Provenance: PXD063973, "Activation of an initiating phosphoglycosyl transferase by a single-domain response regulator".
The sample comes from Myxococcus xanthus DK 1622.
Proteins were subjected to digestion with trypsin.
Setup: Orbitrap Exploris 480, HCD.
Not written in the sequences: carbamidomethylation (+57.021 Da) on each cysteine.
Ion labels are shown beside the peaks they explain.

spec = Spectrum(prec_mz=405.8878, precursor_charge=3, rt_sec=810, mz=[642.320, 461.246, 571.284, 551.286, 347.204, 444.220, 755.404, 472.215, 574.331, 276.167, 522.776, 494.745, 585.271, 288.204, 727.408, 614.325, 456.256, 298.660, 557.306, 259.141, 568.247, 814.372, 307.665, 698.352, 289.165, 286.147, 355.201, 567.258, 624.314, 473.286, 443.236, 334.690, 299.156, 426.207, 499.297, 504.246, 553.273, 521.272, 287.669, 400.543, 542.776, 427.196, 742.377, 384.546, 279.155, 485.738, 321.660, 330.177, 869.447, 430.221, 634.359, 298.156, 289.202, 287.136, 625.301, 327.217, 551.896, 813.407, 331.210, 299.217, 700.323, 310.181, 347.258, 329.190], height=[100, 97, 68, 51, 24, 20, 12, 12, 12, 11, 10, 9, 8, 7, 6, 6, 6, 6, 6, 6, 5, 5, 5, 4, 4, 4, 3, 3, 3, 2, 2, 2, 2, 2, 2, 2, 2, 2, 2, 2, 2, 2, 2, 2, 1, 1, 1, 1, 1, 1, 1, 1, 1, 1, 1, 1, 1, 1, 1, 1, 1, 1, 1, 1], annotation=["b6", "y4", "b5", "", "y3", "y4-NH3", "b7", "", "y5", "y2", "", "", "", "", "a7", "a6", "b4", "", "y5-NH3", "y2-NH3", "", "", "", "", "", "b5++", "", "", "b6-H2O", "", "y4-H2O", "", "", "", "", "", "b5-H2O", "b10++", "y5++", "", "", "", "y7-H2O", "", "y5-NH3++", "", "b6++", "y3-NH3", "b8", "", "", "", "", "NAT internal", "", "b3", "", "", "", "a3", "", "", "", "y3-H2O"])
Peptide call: ARVEDALNATR 99%
PTMs: none
Error: +4.0 ppm
Share of listed intensity explained: 71%
Species: Myxococcus xanthus
Order taken from the database: A1-V3